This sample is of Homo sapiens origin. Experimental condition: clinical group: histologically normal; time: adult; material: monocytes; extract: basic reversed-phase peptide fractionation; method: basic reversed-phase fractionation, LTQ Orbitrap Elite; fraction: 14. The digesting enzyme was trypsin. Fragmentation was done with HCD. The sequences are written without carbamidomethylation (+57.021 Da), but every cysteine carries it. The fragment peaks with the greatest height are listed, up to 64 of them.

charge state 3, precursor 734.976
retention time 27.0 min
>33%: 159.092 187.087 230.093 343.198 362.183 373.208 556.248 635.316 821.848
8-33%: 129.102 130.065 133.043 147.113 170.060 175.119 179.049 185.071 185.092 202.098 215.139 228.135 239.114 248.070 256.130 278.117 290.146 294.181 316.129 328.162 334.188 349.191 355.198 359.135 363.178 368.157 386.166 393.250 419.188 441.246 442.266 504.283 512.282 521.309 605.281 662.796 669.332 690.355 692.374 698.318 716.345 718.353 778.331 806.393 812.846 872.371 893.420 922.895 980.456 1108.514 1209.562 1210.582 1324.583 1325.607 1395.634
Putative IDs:
1. [Carbamyl]-WETTSCADTQSSHLHEDR	near certain
Modified residues: carbamylation on the N-terminus
Calculated mass: 2201.9032 Da
Matched intensity: 42%
Bond coverage: 17 of 17
Protein match: Tapasin-related protein (TAPBPL, Q9BX59)
Protein positions: 443-460
Measured neutral mass: 2201.906 Da
Order taken from the database: none
Peak annotations:
  556.248 y4
  159.092 W immonium
  821.848 y14^2+
  230.093 b1
  175.119 y1
  980.456 y8
  202.098 a1
  1209.562 y10
  698.318 y12^2+
  806.393 y6
  419.188 y3
  669.332 y5
  290.146 y2
  778.331 y13^2+
  1108.514 y9
  359.135 b2
  605.281 y10^2+
  1324.583 y11
  922.895 y16^2+
  893.420 y7
  1395.634 y12
  812.846 y14-H2O^2+
  872.371 y15^2+
  133.043 C(cam) immonium
  662.796 y11^2+
  248.070 int SC